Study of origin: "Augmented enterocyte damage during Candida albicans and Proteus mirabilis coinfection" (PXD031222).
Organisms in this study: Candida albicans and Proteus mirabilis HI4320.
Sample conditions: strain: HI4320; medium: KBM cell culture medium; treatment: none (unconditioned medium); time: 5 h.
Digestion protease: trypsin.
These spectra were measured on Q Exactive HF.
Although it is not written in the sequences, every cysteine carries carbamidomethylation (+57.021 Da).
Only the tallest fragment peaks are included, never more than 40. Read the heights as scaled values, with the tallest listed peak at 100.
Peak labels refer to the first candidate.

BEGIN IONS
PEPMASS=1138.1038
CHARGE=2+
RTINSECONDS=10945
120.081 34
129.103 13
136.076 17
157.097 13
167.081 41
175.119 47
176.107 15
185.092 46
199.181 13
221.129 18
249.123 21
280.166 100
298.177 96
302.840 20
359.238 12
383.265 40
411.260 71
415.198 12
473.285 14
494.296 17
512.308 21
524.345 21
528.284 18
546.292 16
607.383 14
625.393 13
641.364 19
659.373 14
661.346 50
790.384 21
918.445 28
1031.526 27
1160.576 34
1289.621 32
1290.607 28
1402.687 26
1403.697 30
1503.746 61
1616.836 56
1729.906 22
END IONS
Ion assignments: [(175.119, "y1 +R"), (359.238, "y3 +AL"), (473.285, "y4 +N"), (661.346, "y6 +GM"), (790.384, "y7 +E"), (918.445, "y8 +Q"), (1031.526, "y9 +L"), (1160.576, "y10 +E"), (1289.621, "y11 +E"), (1402.687, "y12 +L"), (1503.746, "y13 +T"), (1616.836, "y14 +I"), (1729.906, "y15 +I"), (249.123, "b2 +FT"), (546.292, "b5 +PSL"), (659.373, "b6 +I"), (415.198, "b4-H2O"), (528.284, "b5-H2O"), (641.364, "b6-H2O"), (221.129, "a2"), (157.097, "internal-PS-CO"), (167.081, "internal-PS-H2O"), (185.092, "internal-PS"), (280.166, "internal-PSL-H2O"), (298.177, "internal-PSL"), (411.260, "internal-PSLI"), (524.345, "internal-PSLII"), (625.393, "internal-PSLIIT"), (120.081, "Imm-F"), (1403.697, "y12 isotope")]
Top candidate: FTPSLIITLEELQEGMNALR
Reliability: firm
Mods: none
Molecular formula: C101H167N25O32S
Mass error: +0.0 ppm
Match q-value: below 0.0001
From protein: Acetylornithine/succinyldiaminopimelate aminotransferase (argD, B4EZ61)
Location: 376-395
Organism: Proteus mirabilis